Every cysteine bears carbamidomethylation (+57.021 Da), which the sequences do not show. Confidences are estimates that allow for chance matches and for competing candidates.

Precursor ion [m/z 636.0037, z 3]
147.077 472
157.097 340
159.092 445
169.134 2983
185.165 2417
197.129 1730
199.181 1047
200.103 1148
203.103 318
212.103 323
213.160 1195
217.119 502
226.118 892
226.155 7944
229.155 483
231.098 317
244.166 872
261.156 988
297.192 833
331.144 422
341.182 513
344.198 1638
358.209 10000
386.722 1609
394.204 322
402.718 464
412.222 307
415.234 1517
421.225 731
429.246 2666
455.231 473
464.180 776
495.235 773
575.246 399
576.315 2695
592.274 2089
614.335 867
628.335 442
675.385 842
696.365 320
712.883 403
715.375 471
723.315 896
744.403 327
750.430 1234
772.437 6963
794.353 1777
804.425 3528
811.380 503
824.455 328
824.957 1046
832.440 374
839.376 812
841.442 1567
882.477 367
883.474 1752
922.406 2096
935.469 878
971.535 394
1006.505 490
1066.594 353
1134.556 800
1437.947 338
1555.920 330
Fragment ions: y2 +KN = 261.156, y3 +P = 358.209, y4 +A = 429.246, y5 +F = 576.315, y6 +V = 675.385, y7 +P = 772.437, y7²⁺ = 386.722, y9 +AQ = 971.535, b2 +LV = 213.160, b7 = 804.425, b7²⁺ = 402.718, b8 +M = 935.469, b9 +A = 1006.505, b10 +Q = 1134.556, y3-NH3 = 341.182, y4-NH3 = 412.222, y8-NH3 = 883.474, b7-NH3²⁺ = 394.204, a2 = 185.165, internal PV-CO = 169.134, internal PV = 197.129, internal AQ = 200.103, internal QP = 226.118, internal PK = 226.155, internal APK = 297.192, internal QMA = 331.144, internal PVF = 344.198, internal PVFA = 415.234, internal DGYQ = 464.180
Top hit: LVKDGYQMAQPVFAPKN (confidence 0.99)
Mods: none
Chemical formula: C87H136N22O24S
Intensity explained: 71%
Bond coverage: 10 of 16
Species: Mus musculus
Measured neutral mass: 1904.989 Da

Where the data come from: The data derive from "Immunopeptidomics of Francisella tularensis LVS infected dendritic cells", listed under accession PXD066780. There was no protease digestion in this experiment. Analysis was carried out on Q Exactive.